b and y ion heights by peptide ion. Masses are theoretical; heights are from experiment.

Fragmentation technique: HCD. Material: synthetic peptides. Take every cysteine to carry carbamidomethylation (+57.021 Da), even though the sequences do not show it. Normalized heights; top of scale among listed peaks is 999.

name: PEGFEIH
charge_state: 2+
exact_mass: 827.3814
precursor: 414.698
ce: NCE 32
mz_array: [156.0768, 227.1026, 269.1608, 284.1241, 398.2034, 431.1925, 560.2351, 602.2933, 731.3359]
intensity_array: [999, 160, 260, 70, 90, 40, 80, 160, 120]
ann: ["y1+", "b2+", "y2+", "b3+", "y3+", "b4+", "b5+", "y5+", "y6+"]

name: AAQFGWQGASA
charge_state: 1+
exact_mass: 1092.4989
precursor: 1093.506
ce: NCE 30
mz_array: [143.0815, 177.0870, 271.1401, 418.2085, 433.2041, 475.2299, 619.2834, 661.3093, 676.3049, 789.3679, 823.3734, 846.3893, 917.4265]
intensity_array: [130, 100, 959, 270, 709, 759, 350, 999, 140, 579, 150, 490, 250]
ann: ["b2+", "y2+", "b3+", "b4+", "y5+", "b5+", "y6+", "b6+", "y7+", "b7+", "y8+", "b8+", "b9+"]

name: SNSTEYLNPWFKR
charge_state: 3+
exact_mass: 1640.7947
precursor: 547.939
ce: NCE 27
mz_array: [175.1190, 202.0822, 289.1143, 303.2139, 367.2108, 424.2323, 450.2823, 480.7743, 562.3060, 626.8273, 636.3616, 677.3511, 720.8671, 733.4144, 777.8886, 847.4573, 960.5414, 1123.6047, 1252.6473]
intensity_array: [40, 410, 70, 20, 170, 90, 80, 130, 380, 539, 50, 380, 999, 400, 50, 180, 80, 40, 20]
ann: ["y1+", "b2+", "b3+", "y2+", "y5++", "y6++", "y3+", "y7++", "y8++", "y9++", "y4+", "y10++", "y11++", "y5+", "y12++", "y6+", "y7+", "y8+", "y9+"]

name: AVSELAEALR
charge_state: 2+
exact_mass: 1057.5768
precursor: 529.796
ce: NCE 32
mz_array: [171.1128, 175.1190, 258.1448, 288.2030, 336.7056, 359.2401, 387.1874, 488.2827, 559.3198, 672.4039, 801.4465, 888.4785]
intensity_array: [300, 90, 50, 30, 20, 110, 40, 180, 509, 430, 150, 999]
ann: ["b2+", "y1+", "b3+", "y2+", "y6++", "y3+", "b4+", "y4+", "y5+", "y6+", "y7+", "y8+"]

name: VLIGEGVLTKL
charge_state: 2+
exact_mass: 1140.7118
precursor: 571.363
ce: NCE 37
mz_array: [132.1019, 213.1598, 260.1969, 361.2445, 474.3286, 569.3293, 573.3970, 630.4185, 668.3978, 759.4611, 816.4825, 929.5666, 1042.6506]
intensity_array: [130, 999, 589, 360, 270, 120, 40, 190, 40, 110, 799, 649, 90]
ann: ["y1+", "b2+", "y2+", "y3+", "y4+", "b6+", "y5+", "y6+", "b7+", "y7+", "y8+", "y9+", "y10+"]

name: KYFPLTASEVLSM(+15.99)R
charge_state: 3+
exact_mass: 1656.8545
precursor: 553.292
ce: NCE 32
mz_array: [175.1190, 261.6389, 292.1656, 322.1544, 375.7129, 409.1864, 411.2314, 439.2340, 454.7475, 522.2704, 536.2867, 621.3389, 649.3708, 750.4185, 821.4556, 837.4135, 908.4876, 1009.4983, 1037.5303, 1136.5986]
intensity_array: [100, 80, 30, 100, 30, 759, 20, 260, 10, 999, 160, 659, 300, 340, 240, 290, 190, 80, 390, 120]
ann: ["y1+", "y4++", "b2+", "y2+", "b6++", "y3+", "b7++", "b3+", "b8++", "y4+", "b4+", "y5+", "b5+", "b6+", "b7+", "y7+", "b8+", "y9+", "b9+", "b10+"]

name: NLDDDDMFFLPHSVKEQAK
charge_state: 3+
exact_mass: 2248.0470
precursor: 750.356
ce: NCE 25
mz_array: [147.1128, 228.1343, 343.1612, 346.2085, 458.1881, 463.7563, 512.2827, 568.8248, 642.3589, 688.2421, 715.8932, 781.4134, 789.4465, 838.9269, 896.4404, 953.9538, 1011.4673, 1023.5582, 1068.0093, 1136.6422, 1283.7107]
intensity_array: [20, 280, 40, 20, 10, 10, 90, 70, 90, 10, 160, 90, 20, 80, 90, 220, 999, 120, 20, 20, 10]
ann: ["y1+", "b2+", "b3+", "y3+", "b4+", "y8++", "y9++", "y10++", "y11++", "b6+", "y12++", "y13++", "y7+", "y14++", "y15++", "y16++", "y17++", "y9+", "y18++", "y10+", "y11+"]

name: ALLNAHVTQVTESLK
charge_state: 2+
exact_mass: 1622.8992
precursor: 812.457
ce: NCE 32
mz_array: [147.1128, 185.1284, 260.1969, 298.2125, 347.2289, 412.2554, 476.2715, 483.2926, 524.3009, 571.3142, 574.8248, 577.3192, 606.8328, 620.3515, 663.8542, 676.3876, 719.4199, 720.3963, 776.9383, 804.4462, 820.4676, 905.4938, 948.5261, 1004.5623, 1047.5946, 1141.6212, 1148.6422, 1212.6583, 1277.6848, 1326.7012, 1364.7168]
intensity_array: [589, 500, 240, 230, 400, 150, 160, 230, 80, 330, 70, 290, 130, 380, 290, 190, 470, 400, 80, 390, 110, 999, 220, 679, 300, 629, 90, 240, 80, 260, 90]
ann: ["y1+", "b2+", "y2+", "b3+", "y3+", "b4+", "y4+", "b5+", "b10++", "y10++", "b11++", "y5+", "y11++", "b6+", "y12++", "y6+", "b7+", "y13++", "y14++", "y7+", "b8+", "y8+", "b9+", "y9+", "b10+", "y10+", "b11+", "y11+", "b12+", "y12+", "b13+"]

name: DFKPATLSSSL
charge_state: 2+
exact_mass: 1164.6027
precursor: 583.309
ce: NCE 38
mz_array: [132.1019, 219.1339, 263.1026, 306.1660, 330.6712, 391.1976, 393.1980, 430.7292, 488.2504, 559.2875, 660.3351, 773.4192, 775.4196, 860.4512, 903.5146, 947.4833]
intensity_array: [709, 999, 100, 60, 30, 90, 20, 20, 30, 110, 450, 160, 20, 40, 30, 10]
ann: ["y1+", "y2+", "b2+", "y3+", "b6++", "b3+", "y4+", "b8++", "b4+", "b5+", "b6+", "b7+", "y8+", "b8+", "y9+", "b9+"]

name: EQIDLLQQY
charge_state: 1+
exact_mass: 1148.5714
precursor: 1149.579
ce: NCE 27
mz_array: [182.0812, 258.1085, 310.1397, 371.1925, 438.1983, 486.2195, 551.2824, 599.3035, 664.3665, 712.3876, 779.3934, 840.4462, 892.4775, 968.5048]
intensity_array: [130, 250, 290, 220, 310, 500, 160, 999, 70, 689, 20, 370, 30, 250]
ann: ["y1+", "b2+", "y2+", "b3+", "y3+", "b4+", "y4+", "b5+", "y5+", "b6+", "y6+", "b7+", "y7+", "b8+"]

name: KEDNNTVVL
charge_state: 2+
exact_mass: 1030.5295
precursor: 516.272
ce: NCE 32
mz_array: [132.1019, 231.1703, 258.1448, 351.6563, 373.1718, 450.7247, 601.2576, 702.3053, 801.3737, 900.4421]
intensity_array: [779, 869, 60, 240, 80, 80, 240, 539, 999, 280]
ann: ["y1+", "y2+", "b2+", "b6++", "b3+", "b8++", "b5+", "b6+", "b7+", "b8+"]

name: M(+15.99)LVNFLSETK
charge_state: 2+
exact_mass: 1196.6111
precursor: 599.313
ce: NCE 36
mz_array: [147.1128, 248.1605, 261.1267, 360.1952, 377.2031, 464.2351, 577.3192, 621.3065, 724.3876, 734.3906, 838.4305, 937.4989, 1050.5830]
intensity_array: [270, 799, 929, 759, 190, 999, 500, 60, 410, 40, 909, 719, 110]
ann: ["y1+", "y2+", "b2+", "b3+", "y3+", "y4+", "y5+", "b5+", "y6+", "b6+", "y7+", "y8+", "y9+"]